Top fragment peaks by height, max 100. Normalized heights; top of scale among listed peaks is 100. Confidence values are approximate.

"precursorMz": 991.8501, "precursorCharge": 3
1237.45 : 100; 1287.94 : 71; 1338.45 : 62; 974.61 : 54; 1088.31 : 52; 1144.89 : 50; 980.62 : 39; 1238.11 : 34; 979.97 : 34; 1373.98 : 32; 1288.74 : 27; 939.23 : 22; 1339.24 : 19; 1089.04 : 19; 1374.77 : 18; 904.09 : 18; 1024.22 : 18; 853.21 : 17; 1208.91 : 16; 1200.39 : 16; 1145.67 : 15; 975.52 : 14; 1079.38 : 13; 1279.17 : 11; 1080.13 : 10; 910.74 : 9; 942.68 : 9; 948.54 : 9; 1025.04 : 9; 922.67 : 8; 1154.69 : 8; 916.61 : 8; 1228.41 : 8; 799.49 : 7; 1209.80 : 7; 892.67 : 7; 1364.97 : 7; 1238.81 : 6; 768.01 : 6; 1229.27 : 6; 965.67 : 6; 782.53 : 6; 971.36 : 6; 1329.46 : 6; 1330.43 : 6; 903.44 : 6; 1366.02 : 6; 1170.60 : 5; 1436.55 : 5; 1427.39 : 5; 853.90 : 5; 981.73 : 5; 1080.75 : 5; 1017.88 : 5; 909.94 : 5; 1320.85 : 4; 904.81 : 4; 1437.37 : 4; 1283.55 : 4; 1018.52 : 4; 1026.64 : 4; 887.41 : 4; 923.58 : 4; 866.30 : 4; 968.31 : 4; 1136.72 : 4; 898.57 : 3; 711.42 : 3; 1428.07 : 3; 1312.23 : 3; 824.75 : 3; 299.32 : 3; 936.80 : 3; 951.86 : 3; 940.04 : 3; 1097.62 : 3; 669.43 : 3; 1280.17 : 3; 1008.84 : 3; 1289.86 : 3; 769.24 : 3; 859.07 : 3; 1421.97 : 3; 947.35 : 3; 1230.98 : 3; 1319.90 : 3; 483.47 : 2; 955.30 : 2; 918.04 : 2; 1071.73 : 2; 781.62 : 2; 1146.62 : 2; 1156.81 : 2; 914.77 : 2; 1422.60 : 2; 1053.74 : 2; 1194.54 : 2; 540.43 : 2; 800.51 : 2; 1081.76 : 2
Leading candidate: INATTGQIQVAATGLNHETMPSYTLTIK [99%]
PTMs: none
Chemical formula: C129H213N35O43S
Error: +0.3 ppm
Matched intensity: 51%
Backbone bonds with an ion: 15 of 27
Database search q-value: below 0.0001
Order not shown by the fragments: I1-N2, G14-H17, T19-M20, P21-K28
Marked peaks: b3 (299.32); b8 (799.49); b8 13C (800.51); y15(2+) (853.21); y16(2+) (903.44); b18(2+) (910.74); y8 (922.67); y8 13C (923.58); y17(2+) (939.23); y18(2+) (974.61); y19(2+) (1024.22); y20(2+) (1088.31); b11 (1097.62); y21(2+) (1144.89); y10 (1154.69); b23(2+) or y22-17(2+) (1200.39); y22(2+) (1208.91); y23(2+) (1237.45); y11 (1283.55); y24(2+) (1287.94); y25(2+) (1338.45); y26(2+) (1373.98)

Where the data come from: Species in the dataset: Bathymodiolus thermophilus and Bathymodiolus azoricus. The protease here was trypsin. Fragments were measured at unit resolution, so match them within 0.5 m/z.